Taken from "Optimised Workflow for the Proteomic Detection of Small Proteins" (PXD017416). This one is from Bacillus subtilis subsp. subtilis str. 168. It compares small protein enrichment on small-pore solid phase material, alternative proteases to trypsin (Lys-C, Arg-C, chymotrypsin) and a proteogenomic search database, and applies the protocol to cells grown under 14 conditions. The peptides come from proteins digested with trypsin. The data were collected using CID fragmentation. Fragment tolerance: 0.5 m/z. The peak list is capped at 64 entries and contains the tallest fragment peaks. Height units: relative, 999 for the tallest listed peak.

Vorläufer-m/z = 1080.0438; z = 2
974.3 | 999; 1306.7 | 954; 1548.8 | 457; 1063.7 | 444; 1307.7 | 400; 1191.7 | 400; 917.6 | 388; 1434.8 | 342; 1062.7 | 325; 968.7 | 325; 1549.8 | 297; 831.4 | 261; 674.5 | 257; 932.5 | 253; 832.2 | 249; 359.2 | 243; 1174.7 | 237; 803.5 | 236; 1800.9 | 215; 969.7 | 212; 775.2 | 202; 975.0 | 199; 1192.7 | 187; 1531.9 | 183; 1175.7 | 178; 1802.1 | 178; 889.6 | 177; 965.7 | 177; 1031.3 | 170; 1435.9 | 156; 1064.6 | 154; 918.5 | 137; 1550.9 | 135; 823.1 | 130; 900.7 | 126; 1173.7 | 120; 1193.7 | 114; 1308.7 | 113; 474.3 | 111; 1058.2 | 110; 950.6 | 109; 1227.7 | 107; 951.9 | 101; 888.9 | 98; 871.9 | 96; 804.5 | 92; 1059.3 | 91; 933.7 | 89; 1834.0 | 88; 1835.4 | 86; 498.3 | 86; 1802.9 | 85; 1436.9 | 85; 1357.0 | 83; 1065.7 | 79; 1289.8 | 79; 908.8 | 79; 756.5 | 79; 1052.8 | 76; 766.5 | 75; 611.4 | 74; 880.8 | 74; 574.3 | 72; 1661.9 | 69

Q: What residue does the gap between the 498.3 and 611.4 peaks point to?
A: With a residue mass of 113.1, leucine or isoleucine (L/I) matches the gap of 113.1.

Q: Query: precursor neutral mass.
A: 2158.073 Da; that is (m/z − 1.00728) times 2.

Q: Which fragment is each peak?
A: y3 +AIR = 359.2; y4 +D = 474.3; y6 +TV = 674.5; y7 +E = 803.5; y8 +E = 932.5; y9 +M = 1063.7; y10 +Q = 1191.7; y11 +D = 1306.7; y12 +K = 1434.8; y13 +N = 1548.8; y13++ = 775.2; y14 +I = 1661.9; y16 +GD = 1834.0; y16++ = 917.6; y17++ +I = 974.3; b5 = 498.3; b6 +I = 611.4; b9 +NKD = 968.7; b11 +QM = 1227.7; b16 = 1800.9; y10-H2O = 1173.7; y10-NH3 = 1174.7; y11-NH3 = 1289.8; y13-NH3 = 1531.9; b9-H2O = 950.6; y7 13C = 804.5; y8 13C = 933.7; b9 13C = 969.7; y9 13C = 1064.6; y10-NH3 13C = 1175.7; y10 13C = 1192.7; y11 13C = 1307.7; y12 13C = 1435.9; y13 13C = 1549.8; b16 13C = 1802.1

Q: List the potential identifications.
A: VIIGDINKDQMEETVDAIR (confident)

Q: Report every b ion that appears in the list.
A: b5, b6, b9, b11 and b16.

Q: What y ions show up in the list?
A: y3, y4, y6, y7, y8, y9, y10, y11, y12, y13, y14, y16 and y17.

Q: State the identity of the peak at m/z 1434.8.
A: The identity of the m/z 1434.8 peak is y12: the last 12 residues (KDQMEETVDAIR), charge 1+.